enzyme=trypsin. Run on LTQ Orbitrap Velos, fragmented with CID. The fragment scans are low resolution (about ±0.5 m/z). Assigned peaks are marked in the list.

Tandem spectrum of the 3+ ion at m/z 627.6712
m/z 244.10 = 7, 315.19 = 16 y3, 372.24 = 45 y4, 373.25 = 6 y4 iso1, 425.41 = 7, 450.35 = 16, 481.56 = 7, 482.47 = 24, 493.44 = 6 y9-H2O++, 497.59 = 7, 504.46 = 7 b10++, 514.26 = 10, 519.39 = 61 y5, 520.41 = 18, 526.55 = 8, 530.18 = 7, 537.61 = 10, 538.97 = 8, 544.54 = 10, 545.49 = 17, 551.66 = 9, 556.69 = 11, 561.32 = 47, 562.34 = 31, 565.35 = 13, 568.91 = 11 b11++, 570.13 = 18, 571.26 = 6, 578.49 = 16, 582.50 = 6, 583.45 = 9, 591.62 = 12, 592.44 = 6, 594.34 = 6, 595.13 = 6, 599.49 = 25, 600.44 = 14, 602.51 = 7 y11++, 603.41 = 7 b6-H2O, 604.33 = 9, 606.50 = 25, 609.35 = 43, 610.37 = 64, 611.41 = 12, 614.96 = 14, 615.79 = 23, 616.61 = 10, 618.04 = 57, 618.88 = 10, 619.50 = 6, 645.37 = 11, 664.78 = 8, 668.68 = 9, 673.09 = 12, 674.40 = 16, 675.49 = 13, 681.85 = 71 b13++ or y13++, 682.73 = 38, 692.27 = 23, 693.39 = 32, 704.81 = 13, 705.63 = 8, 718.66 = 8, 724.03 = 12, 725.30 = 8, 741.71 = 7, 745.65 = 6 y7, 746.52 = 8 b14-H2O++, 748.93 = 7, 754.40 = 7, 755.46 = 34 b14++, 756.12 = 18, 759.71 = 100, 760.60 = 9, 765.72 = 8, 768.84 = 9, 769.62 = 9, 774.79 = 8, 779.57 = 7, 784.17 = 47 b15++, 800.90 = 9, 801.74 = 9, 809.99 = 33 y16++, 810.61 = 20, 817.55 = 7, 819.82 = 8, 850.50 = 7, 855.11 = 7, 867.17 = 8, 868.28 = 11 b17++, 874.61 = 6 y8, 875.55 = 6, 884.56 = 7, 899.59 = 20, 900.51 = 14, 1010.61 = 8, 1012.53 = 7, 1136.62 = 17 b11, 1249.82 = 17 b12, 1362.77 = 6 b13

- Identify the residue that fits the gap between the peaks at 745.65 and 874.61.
  Spacing 128.96 -> glutamate (E), residue mass 129.04.

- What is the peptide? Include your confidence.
  VYVGTTGSLEEILFGPAK (99%)

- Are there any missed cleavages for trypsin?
  No site was missed.

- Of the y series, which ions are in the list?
  y3, y4, y5, y7, y8, y11 and y16.

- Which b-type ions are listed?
  b10, b11, b12, b13, b14, b15 and b17.